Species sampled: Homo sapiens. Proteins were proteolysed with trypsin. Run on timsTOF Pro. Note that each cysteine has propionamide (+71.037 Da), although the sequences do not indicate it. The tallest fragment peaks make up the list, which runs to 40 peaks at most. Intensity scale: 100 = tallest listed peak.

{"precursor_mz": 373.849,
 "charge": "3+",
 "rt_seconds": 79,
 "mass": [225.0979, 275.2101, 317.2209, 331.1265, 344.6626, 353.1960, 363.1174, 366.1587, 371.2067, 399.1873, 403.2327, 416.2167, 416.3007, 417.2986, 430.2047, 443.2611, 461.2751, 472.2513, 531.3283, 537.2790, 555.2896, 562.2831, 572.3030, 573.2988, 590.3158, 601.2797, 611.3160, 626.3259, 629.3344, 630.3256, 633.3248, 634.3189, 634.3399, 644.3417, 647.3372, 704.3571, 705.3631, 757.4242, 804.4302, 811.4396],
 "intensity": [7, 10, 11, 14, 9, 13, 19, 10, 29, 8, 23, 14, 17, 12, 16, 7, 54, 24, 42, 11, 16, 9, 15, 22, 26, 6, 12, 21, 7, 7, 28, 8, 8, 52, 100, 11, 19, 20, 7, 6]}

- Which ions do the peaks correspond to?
  353.1960  y3-H2O
363.1174  b3
371.2067  y3
472.2513  y4
555.2896  y5-H2O
573.2988  y5
626.3259  y6-H2O
644.3417  y6
757.4242  y7

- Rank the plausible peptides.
  MGCLATTHSK, 99%

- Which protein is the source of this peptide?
  4-aminobutyrate aminotransferase, mitochondrial (ABAT, P80404), residues 222 to 231.

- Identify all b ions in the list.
  b3.